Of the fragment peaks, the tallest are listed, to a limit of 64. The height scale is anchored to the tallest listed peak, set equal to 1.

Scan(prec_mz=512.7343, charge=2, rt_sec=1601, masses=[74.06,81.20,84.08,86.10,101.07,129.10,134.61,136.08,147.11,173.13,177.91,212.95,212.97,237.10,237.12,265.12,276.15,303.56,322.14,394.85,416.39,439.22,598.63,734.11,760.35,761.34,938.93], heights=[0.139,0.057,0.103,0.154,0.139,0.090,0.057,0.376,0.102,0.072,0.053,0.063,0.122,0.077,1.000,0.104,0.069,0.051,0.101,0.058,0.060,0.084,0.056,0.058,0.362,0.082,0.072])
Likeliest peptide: TYGYTYEK 0.99
Calculated monoisotopic mass: 1023.4549 Da
Precursor error: -0.9 ppm
Intensity explained: 67%
Explained peaks:
- 147.11: y1+
- 276.15: y2+
- 439.22: y3+
- 760.35: y6+
- 265.12: b2+
- 322.14: b3+
- 129.10: y1-H2O+
- 74.06: a1+
- 237.12: a2+
- 84.08: imm(K-NH3)
- 136.08: imm(Y)

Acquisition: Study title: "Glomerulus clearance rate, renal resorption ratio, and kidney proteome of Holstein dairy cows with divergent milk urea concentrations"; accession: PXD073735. The sample was prepared from Bos taurus. Sample details: strain: German Holstein; material: kidney cortex and medulla; medium: total mixed ration, 15% crude protein. The peptides result from digestion with trypsin. Instrument: Q Exactive HF.